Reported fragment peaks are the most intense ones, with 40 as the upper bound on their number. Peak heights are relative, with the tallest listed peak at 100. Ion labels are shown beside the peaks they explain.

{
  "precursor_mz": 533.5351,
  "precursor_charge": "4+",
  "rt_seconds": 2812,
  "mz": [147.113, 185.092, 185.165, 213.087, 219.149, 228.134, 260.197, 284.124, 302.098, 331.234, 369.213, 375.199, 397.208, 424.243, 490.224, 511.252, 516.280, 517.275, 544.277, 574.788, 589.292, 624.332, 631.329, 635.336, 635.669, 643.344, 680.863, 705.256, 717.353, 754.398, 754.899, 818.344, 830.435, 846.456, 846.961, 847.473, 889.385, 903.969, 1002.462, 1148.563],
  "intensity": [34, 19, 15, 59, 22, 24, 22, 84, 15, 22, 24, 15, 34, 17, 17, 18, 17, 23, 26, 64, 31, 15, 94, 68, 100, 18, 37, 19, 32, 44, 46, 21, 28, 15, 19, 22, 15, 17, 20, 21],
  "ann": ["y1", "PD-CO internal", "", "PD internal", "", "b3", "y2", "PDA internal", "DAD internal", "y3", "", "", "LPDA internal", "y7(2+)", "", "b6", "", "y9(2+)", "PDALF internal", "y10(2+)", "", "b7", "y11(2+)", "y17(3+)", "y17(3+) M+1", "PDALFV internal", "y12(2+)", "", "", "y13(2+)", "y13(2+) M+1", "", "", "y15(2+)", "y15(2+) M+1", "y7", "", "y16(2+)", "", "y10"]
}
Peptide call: GGLPDALFVIDADHEHIAIK (0.99)
Calculated mass: 2130.1110 Da | Precursor error: +0.2 ppm | Bonds covered: 13 of 19 | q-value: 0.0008 | Precursor neutral mass: 2130.111 Da | Order not fixed by the main ion series: G1-L3, A12-D13, H14-I17

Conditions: Conditions of this sample: method: data-dependent acquisition. Proteolysis: trypsin. MS/MS fragmentation: HCD.